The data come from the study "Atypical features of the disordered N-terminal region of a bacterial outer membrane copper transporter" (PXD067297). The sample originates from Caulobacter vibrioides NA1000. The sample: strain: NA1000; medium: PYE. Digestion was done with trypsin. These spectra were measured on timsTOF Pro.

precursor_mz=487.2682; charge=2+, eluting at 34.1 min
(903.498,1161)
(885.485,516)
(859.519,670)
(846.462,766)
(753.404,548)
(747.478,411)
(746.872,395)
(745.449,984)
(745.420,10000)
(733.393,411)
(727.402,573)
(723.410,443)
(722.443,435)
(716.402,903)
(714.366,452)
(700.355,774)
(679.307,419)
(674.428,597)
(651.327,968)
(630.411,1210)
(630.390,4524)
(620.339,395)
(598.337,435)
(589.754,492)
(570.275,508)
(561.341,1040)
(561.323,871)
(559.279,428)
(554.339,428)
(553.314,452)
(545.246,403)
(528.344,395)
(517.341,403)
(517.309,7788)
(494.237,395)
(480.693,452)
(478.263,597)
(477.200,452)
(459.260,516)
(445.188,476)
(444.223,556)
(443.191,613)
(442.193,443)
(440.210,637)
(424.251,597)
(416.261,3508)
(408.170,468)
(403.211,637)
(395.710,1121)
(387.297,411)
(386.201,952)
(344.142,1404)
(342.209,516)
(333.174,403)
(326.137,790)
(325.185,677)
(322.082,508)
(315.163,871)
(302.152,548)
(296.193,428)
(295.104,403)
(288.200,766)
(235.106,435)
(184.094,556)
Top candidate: DLDLTGAIR (prob. 99%)
Modified residues: none
Theoretical neutral mass: 972.5240 Da
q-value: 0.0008
Organism: Caulobacter vibrioides
Matched peaks: y2 at 288.200; b3-H2O at 326.137; y3-NH3 at 342.209; b3 at 344.142; y4 at 416.261; p-H2O++ at 478.263; y5 at 517.309; y6 at 630.390; y7-H2O at 727.402; y7 at 745.420